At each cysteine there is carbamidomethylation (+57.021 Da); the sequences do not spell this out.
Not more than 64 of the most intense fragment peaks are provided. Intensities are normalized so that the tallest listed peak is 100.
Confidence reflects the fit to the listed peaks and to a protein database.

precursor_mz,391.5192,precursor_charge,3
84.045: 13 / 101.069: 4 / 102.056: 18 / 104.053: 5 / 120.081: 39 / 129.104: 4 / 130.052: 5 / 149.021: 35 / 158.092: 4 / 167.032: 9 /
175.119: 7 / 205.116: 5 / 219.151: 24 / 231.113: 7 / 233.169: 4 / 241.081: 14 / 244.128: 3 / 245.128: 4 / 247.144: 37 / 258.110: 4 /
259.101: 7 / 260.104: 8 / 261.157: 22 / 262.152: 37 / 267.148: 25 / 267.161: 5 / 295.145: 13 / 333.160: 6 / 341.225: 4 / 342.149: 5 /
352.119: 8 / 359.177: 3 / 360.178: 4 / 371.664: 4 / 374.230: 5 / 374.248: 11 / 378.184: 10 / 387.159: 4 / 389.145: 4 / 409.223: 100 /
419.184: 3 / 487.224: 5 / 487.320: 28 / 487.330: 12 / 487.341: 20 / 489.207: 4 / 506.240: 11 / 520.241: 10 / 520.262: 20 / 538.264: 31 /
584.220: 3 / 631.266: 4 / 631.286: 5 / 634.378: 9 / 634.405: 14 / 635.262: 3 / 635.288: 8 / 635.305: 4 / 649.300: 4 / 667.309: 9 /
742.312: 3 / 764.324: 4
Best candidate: FVMQEEFSR [0.99]
PTMs: none
Chemical formula: C52H77N13O16S
Calculated monoisotopic mass: 1171.5332 Da
From protein: Protein disulfide-isomerase A3 (PDIA3, P30101)
Protein positions: 336-344
Species: Homo sapiens
Order not shown by the fragments: F1-V2
Annotated peaks: 409.223 y3; 120.081 immonium F; 247.144 b2; 262.152 y2; 538.264 y4; 219.151 a2; 520.262 y4-H2O; 102.056 immonium E; 84.045 immonium E-H2O; 506.240 b4; 378.184 b3; 667.309 y5; 635.288 b5; 175.119 y1; 205.116 y3^2; 104.053 immonium M; 245.128 y2-NH3; 258.110 int. QE; 360.178 b3-H2O; 489.207 b4-NH3; 158.092 y1-NH3; 764.324 b6; 649.300 y5-H2O; 359.177 int. VMQ

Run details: The specimen is from Homo sapiens. Sample details: strain: 585A1 induced pluripotent stem cell line; material: cells. Protease: trypsin. The experiment used TripleTOF 5600 as its mass spectrometer.